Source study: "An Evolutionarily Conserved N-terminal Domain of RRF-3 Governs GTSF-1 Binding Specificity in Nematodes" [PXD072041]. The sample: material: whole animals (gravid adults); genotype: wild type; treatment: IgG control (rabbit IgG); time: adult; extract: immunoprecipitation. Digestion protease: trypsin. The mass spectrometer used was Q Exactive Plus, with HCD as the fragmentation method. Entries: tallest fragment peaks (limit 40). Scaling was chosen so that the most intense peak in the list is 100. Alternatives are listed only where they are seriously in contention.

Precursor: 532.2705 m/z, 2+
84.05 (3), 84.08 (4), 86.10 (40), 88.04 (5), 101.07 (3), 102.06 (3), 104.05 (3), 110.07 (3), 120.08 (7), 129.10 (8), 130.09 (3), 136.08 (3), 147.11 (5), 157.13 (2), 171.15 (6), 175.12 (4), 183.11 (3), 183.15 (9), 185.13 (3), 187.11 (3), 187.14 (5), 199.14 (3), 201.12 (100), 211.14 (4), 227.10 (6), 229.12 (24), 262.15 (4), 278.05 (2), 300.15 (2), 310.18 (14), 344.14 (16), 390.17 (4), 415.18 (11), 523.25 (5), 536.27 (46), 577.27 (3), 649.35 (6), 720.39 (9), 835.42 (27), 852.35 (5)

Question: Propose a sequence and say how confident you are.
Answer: DLDAIPEYK, probability 99%

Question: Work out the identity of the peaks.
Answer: 147.11 is y1 | 310.18 is y2 | 536.27 is y4 | 649.35 is y5 | 720.39 is y6 | 835.42 is y7 | 229.12 is b2 | 344.14 is b3 | 415.18 is b4 | 129.10 is y1-H2O | 130.09 is y1-NH3 | 88.04 is a1 | 201.12 is a2 | 157.13 is int. AI-CO | 183.15 is int. IP-CO | 185.13 is int. AI | 211.14 is int. IP | 227.10 is int. PE | 300.15 is int. LDA | 390.17 is int. PEY | 84.05 is E-H2O immonium | 84.08 is K-NH3 immonium | 86.10 is L/I immonium | 102.06 is E immonium | 136.08 is Y immonium

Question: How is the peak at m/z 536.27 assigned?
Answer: Ion y4 is the peak at m/z 536.27: the last 4 residues (PEYK), charge 1+.

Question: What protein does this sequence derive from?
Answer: PCI domain-containing protein (WBGene00304257, A0A8R1Z714, Pristionchus pacificus), residues 373 to 381.